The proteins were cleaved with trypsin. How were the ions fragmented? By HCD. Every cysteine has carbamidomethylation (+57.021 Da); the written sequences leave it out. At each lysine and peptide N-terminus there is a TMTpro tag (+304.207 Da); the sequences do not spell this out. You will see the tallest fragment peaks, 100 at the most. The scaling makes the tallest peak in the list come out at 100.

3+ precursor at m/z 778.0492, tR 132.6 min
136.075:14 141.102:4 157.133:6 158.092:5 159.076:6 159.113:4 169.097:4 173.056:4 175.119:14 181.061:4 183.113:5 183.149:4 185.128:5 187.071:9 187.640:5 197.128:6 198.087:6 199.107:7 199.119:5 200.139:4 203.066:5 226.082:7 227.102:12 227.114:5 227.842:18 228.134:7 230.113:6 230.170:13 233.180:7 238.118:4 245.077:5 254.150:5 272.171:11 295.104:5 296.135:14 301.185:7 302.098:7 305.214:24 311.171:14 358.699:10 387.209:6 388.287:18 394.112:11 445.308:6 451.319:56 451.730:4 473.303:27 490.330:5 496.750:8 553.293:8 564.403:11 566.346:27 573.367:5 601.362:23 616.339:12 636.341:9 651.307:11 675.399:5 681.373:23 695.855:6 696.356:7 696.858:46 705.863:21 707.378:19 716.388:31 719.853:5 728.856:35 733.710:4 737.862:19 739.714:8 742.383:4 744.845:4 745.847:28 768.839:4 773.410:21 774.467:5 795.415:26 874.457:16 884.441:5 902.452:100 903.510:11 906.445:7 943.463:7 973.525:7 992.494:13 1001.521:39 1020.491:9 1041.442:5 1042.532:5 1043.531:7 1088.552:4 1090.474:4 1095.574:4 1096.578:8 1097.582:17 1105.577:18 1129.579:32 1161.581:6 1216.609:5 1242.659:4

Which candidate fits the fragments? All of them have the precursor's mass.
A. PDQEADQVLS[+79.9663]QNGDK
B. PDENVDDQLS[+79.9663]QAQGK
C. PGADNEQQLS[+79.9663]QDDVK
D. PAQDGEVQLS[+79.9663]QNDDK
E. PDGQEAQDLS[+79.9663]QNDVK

Answer: D

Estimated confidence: 0.99
Fragment annotation: {"y1": 451.319, "y2": 566.346, "y3": 681.373, "y4": 795.415, "y6": 1090.474, "b2": 473.303, "b3": 601.362, "b4": 716.388, "b5": 773.410, "b6": 902.452, "b7": 1001.521, "b8": 1129.579, "b9": 1242.659, "y5-NH3": 906.445, "y6-H3PO4": 992.494, "y6-H3PO4 2+": 496.750, "y7-H3PO4": 1105.577, "y7-H3PO4 2+": 553.293, "b6-H2O": 884.441, "a2": 445.308, "a3": 573.367, "a6": 874.457, "a7": 973.525, "internal DGE": 302.098, "intact tag": 305.214}